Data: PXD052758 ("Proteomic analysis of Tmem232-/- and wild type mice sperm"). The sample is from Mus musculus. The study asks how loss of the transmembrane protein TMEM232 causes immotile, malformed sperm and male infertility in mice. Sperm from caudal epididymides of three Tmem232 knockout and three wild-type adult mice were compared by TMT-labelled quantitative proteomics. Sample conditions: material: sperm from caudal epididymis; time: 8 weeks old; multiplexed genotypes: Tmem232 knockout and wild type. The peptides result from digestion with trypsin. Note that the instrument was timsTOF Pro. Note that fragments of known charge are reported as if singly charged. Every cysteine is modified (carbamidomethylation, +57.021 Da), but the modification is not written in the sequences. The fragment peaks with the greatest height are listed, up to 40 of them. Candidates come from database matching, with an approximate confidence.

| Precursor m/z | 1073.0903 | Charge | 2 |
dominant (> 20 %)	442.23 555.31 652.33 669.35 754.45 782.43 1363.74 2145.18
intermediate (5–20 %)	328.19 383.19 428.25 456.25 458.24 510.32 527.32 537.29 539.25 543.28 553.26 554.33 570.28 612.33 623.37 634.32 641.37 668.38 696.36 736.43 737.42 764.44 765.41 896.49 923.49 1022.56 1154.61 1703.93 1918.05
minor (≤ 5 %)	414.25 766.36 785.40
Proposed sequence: NIVDLGGLPIMVNILDSPHK
Match confidence: strong, 90%
Modifications: none
Formula: C96H161N25O28S
Calculated monoisotopic mass: 2144.1664 Da
From protein: Outer dynein arm-docking complex subunit 2 (Odad2, B2RY50)
Protein positions: 523-542
Taxon: Mus musculus
Observed mass: 2144.166 Da
Order not fixed by the main ion series: N1-I2, V3-D4, P9-M11, N13-I14, L15-K20
Labelled peaks: 328.19: int IVD; 442.23: b4; 458.24: int IMVN; 527.32: a5; 537.29: b5-H2O; 555.31: b5; 612.33: b6; 652.33: b7-NH3; 668.38: int PIMVNI; 669.35: b7; 696.36: y6; 754.45: a8; 764.44: b8-H2O; 765.41: b8-NH3; 782.43: b8; 923.49: y8; 1022.56: y9; 1363.74: y12; 1703.93: y16; 1918.05: y18